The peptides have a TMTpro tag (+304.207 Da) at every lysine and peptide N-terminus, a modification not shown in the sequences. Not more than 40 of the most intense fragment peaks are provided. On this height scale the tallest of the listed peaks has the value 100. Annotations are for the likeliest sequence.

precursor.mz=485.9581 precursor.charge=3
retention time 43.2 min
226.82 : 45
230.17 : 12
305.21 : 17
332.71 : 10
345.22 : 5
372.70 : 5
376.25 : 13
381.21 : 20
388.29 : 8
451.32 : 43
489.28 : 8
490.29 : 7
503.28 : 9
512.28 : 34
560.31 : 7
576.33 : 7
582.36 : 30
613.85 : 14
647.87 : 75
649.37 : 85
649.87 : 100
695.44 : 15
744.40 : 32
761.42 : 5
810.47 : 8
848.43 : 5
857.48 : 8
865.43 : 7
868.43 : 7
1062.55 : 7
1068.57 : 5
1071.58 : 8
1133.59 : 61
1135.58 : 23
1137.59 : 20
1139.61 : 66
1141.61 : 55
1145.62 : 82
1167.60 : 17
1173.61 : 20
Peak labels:
y(1): 451.32
y(2): 582.36
y(3): 695.44
y(4): 810.47
b(1): 376.25
b(2): 490.29
b(4): 761.42
b(4) 2+: 381.21
b(6) 2+: 503.28
b(4)-NH3: 744.40
b(4)-NH3 2+: 372.70
b(5)-NH3: 857.48
tag ion: 305.21
First choice: ANRDLMK (confidence 99%)
Modifications: only the fixed ones
Chemical formula: C50[13C]14H112N14[15N]4O17S
Precursor mass error: +0.0 ppm
Bonds covered: 6 of 6
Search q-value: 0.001
Measured neutral mass: 1454.852 Da
Order taken from the database: none

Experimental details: The peptides result from digestion with trypsin. Measured on Orbitrap Fusion Lumos.